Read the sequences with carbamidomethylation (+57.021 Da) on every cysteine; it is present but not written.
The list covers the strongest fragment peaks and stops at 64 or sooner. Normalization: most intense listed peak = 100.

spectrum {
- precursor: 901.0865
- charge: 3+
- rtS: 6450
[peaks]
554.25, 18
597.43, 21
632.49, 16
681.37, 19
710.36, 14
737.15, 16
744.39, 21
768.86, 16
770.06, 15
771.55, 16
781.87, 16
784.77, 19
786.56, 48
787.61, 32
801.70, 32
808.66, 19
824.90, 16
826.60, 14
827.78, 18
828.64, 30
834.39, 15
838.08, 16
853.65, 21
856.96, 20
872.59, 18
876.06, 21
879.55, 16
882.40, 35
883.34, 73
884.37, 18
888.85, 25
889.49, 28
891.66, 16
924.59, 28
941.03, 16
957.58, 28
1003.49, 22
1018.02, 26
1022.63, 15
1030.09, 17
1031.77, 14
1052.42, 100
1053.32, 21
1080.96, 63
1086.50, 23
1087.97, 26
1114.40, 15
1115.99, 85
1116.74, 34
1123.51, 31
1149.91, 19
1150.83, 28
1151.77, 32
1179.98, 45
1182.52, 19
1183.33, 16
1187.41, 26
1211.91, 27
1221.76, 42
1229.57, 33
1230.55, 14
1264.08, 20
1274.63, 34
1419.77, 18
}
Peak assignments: y(4)+ at 554.25, y(8)+ at 924.59, y(14)++ at 784.77, b(12)+ at 1419.77, b(12)++ at 710.36, b(15)++ at 824.90, b(16)++ at 889.49, b(22)++ at 1182.52, b(23)++ at 1264.08, b(19)-H2O++ at 1030.09, b(21)-H2O++ at 1115.99
Suggested sequence: TIDELKDN[Deamidated]GFWVAGTEANNATDYR (doubtful)

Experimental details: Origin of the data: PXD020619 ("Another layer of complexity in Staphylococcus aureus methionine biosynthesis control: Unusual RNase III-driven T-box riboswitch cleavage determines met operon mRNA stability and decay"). The sample was obtained from Staphylococcus aureus subsp. aureus str. Newman. Proteolysis was carried out with trypsin. MS2 fragmentation method: CID. The fragment scans are low resolution (about ±0.5 m/z).